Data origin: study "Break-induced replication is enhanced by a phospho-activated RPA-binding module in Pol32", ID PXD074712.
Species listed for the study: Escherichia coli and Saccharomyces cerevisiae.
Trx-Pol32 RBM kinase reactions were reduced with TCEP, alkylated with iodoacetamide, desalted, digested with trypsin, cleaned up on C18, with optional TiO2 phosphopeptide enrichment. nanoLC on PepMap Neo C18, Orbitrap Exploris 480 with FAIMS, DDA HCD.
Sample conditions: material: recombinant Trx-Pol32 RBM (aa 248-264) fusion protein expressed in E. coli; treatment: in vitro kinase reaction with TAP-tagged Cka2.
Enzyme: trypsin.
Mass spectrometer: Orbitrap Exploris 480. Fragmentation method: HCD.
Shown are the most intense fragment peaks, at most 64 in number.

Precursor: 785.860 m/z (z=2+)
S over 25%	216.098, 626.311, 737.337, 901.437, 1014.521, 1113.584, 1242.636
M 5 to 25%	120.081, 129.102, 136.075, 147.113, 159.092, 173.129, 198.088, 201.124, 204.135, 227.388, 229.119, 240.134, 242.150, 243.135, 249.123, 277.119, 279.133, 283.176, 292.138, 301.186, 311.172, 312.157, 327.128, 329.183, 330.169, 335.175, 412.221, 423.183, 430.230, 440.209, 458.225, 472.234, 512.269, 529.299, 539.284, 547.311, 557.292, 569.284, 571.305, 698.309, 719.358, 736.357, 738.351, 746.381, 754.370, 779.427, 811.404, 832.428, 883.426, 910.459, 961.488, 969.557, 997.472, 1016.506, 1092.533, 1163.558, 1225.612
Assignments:
120.08,imm F
129.10,y(1)-H2O
147.11,y(1)
249.12,a(2)
277.12,b(2)
472.23,y(9)-H2O++
529.30,y(5)-H2O
547.31,y(5)
719.36,y(7)
832.43,y(8)
961.49,y(9)
1092.53,y(10)
1163.56,y(11)
Suggested sequence: FEMAMELGN[+0.9840]SEAIK
Confidence: 90%
Mods: deamidation on N9
Formula: C67H107N15O24S2
Explained intensity: 13%
From protein: Uncharacterized HTH-type transcriptional regulator YeiE (yeiE, P0ACR6)
Species: Escherichia coli
Neutral mass: 1569.705 Da